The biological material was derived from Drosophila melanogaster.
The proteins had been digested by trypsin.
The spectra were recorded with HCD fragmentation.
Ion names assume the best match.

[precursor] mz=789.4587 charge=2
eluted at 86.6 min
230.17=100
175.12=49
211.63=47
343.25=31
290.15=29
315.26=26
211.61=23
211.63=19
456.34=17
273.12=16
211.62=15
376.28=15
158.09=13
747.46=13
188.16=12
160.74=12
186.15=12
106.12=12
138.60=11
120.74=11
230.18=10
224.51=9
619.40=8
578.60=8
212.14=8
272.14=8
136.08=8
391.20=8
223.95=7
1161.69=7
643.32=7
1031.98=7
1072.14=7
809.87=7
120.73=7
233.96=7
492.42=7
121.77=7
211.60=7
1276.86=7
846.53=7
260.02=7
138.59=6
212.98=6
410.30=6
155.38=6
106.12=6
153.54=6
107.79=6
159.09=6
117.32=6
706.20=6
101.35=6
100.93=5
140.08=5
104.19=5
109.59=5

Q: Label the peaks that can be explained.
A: 175.12 [y1 +R]; 290.15 [y2 +D]; 343.25 [b1 +(+229.16)-L]; 456.34 [b2 +I]; 619.40 [b3 +Y]; 747.46 [b5 +AG]; 846.53 [b6 +V]; 158.09 [y1-NH3]; 272.14 [y2-H2O]; 273.12 [y2-NH3]; 315.26 [a1]; 391.20 [int YAGV]; 136.08 [immonium Y]; 230.17 [tag ion]

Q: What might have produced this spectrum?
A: (+229.16)-LIYAGVILTDDR (confidence 0.99)